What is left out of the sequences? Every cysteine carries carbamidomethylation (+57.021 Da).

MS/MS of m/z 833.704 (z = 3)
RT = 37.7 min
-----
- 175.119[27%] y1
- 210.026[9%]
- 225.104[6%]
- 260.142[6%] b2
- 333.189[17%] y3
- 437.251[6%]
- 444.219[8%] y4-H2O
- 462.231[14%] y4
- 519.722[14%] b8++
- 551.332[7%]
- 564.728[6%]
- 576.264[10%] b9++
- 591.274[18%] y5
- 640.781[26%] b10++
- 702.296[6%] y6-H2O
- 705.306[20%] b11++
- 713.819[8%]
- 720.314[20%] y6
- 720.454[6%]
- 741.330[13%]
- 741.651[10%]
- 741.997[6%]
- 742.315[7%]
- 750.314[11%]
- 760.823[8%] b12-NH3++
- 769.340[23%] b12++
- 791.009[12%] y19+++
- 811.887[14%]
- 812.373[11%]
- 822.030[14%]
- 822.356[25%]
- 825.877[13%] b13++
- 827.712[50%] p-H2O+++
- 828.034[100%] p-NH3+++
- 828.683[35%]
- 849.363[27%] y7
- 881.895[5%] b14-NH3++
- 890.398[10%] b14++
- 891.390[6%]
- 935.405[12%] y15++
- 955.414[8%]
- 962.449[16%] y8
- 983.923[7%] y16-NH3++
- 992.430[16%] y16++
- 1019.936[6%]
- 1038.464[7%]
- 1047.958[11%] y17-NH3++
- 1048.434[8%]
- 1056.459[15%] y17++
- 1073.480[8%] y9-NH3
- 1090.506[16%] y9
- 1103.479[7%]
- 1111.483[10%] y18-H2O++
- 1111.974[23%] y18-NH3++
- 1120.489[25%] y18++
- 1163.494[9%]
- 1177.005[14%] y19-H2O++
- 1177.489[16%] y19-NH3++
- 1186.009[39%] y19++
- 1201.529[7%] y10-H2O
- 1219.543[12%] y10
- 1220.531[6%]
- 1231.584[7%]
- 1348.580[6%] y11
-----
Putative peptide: KMQQNIQELEEQLEEEESAR + a calcium ion in place of two protons (+37.947 Da) (site open) [90%]
Precursor neutral mass: 2498.090 Da

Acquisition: Biological source: Homo sapiens. Protease for the digest: trypsin. Which instrument and fragmentation? Orbitrap Exploris 240 and HCD.